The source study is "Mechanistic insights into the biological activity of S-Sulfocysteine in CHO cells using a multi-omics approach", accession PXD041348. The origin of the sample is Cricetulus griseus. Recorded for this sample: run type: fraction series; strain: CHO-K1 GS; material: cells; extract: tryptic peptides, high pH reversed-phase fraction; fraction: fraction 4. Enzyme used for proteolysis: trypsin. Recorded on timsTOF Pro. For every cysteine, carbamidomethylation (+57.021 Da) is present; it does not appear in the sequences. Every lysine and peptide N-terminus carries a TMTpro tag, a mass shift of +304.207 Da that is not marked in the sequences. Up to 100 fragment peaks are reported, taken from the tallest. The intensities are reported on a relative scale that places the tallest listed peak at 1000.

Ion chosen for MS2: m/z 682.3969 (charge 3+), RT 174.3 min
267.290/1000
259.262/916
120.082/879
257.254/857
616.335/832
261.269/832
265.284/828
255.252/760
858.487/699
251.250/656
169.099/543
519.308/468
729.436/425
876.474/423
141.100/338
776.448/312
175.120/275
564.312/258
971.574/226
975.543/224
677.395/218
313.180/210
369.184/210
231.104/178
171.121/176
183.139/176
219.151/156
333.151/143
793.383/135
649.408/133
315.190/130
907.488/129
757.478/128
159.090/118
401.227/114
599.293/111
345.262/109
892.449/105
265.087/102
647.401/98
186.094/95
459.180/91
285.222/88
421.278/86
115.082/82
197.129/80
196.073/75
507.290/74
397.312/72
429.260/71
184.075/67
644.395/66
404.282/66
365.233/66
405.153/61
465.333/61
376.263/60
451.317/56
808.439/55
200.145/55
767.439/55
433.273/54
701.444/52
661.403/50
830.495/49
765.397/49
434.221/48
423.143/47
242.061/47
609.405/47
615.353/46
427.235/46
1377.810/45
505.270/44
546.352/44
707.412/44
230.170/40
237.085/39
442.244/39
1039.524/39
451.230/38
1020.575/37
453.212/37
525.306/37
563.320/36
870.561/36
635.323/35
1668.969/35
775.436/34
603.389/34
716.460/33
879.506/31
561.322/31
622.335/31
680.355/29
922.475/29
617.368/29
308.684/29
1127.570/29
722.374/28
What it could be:
- VDPIELVVFLPALCR - 99%
Modified residues: only the fixed ones | Elemental formula: C89[13C]7H158N20[15N]2O24S | Precursor error: -1.3 ppm | Matched intensity: 19% | Bond coverage: 7 of 14 | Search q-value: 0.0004 | Observed mass: 2044.169 Da | Residues whose order the peaks leave open: P3-E5, F9-C14
Peak annotations: 175.120 (y1), 876.474 (y7), 975.543 (y8), 404.282 (b1), 519.308 (b2), 858.487 (b5), 971.574 (b6), 599.293 (y5-NH3), 830.495 (a5), 120.082 (imm F)